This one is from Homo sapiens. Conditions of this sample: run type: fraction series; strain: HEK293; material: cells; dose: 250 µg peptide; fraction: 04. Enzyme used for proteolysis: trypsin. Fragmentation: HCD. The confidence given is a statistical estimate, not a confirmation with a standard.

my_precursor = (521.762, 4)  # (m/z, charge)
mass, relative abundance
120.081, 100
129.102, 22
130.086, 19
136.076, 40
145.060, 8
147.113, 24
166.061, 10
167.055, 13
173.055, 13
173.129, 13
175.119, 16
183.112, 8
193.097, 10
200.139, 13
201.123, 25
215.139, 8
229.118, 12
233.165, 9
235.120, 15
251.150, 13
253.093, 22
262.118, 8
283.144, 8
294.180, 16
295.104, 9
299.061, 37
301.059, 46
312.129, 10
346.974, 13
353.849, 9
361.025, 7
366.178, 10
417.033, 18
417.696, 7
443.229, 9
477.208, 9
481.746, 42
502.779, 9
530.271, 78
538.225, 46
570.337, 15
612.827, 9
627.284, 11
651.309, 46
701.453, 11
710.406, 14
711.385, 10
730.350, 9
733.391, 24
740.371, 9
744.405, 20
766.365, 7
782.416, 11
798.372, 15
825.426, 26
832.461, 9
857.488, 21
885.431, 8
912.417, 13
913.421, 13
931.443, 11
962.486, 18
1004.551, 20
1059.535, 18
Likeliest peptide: [+43.0058]-ELHDLFNLPHDRPYFK
Assignment confidence: very strong
Runners-up: none in contention
PTMs: carbamylation on the N-terminus | Formula: C97H138N26O26 | Calculated mass: 2083.0276 Da | Share of listed intensity explained: 58% | Cleavages seen: 10 of 15 | Protein match: Ufm1-specific protease 2 (UFSP2, Q9NUQ7) | Residues: 229-244 | Observed mass: 2083.019 Da
Fragment ions: 120.081 (F immonium), 129.102 (y1-H2O), 130.086 (y1-NH3), 136.076 (Y immonium), 145.060 (a1), 147.113 (y1), 173.055 (b1), 201.123 (int DL-CO), 229.118 (int DL), 235.120 (int PH), 251.150 (int LH), 253.093 (int HD), 262.118 (int FN), 294.180 (y2), 353.849 (y8^3+), 366.178 (int LHD), 481.746 (y7^2+), 530.271 (y8^2+), 538.225 (b4), 651.309 (b5), 766.365 (int PHDRPY), 798.372 (b6), 825.426 (y6), 912.417 (b7), 913.421 (b7 13C), 962.486 (y7), 1059.535 (y8)